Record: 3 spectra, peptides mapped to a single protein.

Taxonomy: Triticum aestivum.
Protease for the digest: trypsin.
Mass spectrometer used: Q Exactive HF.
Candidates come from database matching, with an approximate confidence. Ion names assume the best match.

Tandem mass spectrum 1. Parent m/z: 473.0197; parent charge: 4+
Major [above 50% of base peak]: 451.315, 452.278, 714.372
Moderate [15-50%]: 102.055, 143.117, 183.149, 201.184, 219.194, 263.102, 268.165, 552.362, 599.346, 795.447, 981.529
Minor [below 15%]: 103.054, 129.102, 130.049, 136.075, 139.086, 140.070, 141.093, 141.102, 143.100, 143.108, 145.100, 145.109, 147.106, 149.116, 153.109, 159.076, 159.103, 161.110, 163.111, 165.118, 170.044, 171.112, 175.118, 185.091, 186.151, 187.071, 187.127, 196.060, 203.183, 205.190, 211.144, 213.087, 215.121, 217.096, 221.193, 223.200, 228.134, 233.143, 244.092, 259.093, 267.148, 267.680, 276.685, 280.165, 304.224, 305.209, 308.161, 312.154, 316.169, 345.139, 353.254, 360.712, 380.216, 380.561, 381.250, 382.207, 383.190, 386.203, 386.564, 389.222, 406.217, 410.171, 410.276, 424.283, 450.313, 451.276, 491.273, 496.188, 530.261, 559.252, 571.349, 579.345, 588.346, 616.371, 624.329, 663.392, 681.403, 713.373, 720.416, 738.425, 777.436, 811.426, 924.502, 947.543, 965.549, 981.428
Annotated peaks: y1 (451.32) | y2 (552.36) | y2^2 (276.69) | y3 (681.40) | y4 (738.43) | y5 (795.45) | y7 (965.55) | y9^2 (588.35) | b1 (452.28) | b2 (599.35) | b3 (714.37) | b4 (811.43) | b5 (924.50) | b6 (981.53) | y2-H2O^2 (267.68) | y3-H2O (663.39) | y4-H2O (720.42) | y4-H2O^2 (360.71) | y5-H2O (777.44) | y5-H2O^2 (389.22) | y7-H2O (947.54) | y9-H2O^2 (579.35) | a1 (424.28) | a2 (571.35) | int(LG-CO) (143.12) | int(GE-CO) (159.08) | int(LG) (171.11) | int(PL-CO) (183.15) | int(DP-CO) (185.09) | int(GE) (187.07) | int(PL) (211.14) | int(DP) (213.09) | int(GLG) (228.13) | int(GGE) (244.09) | int(FD) (263.10) | int(PLG) (268.17) | int(GGET) (345.14) | int(PLGL) (381.25) | int(DPLG) (383.19) | Imm-E (102.06) | intact tag (305.21)
Top candidate: [+304.2054]-FFDPLGLGGETK[+304.2054] (0.99)

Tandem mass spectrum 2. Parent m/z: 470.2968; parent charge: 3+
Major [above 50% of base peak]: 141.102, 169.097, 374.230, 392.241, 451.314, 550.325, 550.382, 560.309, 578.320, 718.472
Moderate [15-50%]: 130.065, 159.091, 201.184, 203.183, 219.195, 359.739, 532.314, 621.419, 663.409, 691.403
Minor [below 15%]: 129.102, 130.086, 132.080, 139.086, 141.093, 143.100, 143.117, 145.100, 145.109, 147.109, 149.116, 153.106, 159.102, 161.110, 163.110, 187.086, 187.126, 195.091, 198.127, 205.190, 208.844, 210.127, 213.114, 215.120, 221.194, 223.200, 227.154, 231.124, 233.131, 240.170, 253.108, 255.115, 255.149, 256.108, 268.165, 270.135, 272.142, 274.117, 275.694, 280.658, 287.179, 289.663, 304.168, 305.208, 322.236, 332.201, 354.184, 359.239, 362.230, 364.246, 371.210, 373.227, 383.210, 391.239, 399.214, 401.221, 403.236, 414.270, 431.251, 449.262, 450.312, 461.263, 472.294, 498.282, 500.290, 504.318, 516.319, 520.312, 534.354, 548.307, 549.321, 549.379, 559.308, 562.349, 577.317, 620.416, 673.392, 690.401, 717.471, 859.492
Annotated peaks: y1 (451.31) | y2 (550.38) | y2^2 (275.69) | y3 (621.42) | y4 (718.47) | y4^2 (359.74) | b1 (392.24) | b2 (578.32) | b3 (691.40) | b5 (859.49) | b2-H2O (560.31) | b3-H2O (673.39) | a1 (364.25) | a2 (550.33) | a3 (663.41) | int(PA-CO) (141.10) | int(PA) (169.10) | int(PAV) (268.17) | Imm-W (159.09) | intact tag (305.21)
Top candidate: [+304.2054]-SWIPAVK[+304.2054] (0.98)

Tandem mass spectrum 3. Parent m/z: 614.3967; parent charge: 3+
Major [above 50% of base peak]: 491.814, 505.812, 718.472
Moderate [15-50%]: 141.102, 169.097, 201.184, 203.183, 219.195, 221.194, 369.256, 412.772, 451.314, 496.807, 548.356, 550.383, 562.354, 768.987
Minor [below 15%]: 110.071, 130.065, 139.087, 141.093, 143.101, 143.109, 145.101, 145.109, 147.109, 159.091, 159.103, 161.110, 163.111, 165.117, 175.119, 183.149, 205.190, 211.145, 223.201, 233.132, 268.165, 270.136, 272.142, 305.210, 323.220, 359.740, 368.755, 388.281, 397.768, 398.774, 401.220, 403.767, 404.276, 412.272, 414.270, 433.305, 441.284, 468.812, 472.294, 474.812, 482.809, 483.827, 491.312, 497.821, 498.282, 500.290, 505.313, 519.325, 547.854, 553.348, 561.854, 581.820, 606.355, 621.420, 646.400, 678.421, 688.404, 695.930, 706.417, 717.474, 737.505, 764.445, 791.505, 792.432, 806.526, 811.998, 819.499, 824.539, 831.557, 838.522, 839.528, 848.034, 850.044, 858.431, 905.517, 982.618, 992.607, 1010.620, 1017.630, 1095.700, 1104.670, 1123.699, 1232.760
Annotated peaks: y1 (451.31) | y2 (550.38) | y3 (621.42) | y4 (718.47) | y4^2 (359.74) | y5 (831.56) | y6 (1017.63) | y7 (1104.67) | b1 (737.51) | b1^2 (369.26) | b2 (824.54) | b2^2 (412.77) | b3 (1010.62) | b3^2 (505.81) | b4 (1123.70) | b4^2 (562.35) | b6^2 (646.40) | b7^2 (695.93) | y1-H2O (433.31) | b2-H2O (806.53) | b2-H2O^2 (403.77) | b3-H2O (992.61) | b3-H2O^2 (496.81) | b4-H2O^2 (553.35) | a3 (982.62) | a4 (1095.70) | int(PA-CO) (141.10) | int(PA) (169.10) | int(IP-CO) (183.15) | int(IP) (211.15) | int(PAV) (268.17) | Imm-W (159.09) | intact tag (305.21)
Top candidate: [+304.2054]-K[+304.2054]SWIPAVK[+304.2054] (0.99)

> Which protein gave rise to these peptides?
Chlorophyll a-b binding protein, chloroplastic (LOC123189406, W5AY52).

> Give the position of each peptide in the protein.
KSWIPAVK (52-59), SWIPAVK (53-59), FFDPLGLGGETK (196-207).

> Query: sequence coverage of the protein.
They cover 8% of the protein, 20 of its 255 residues.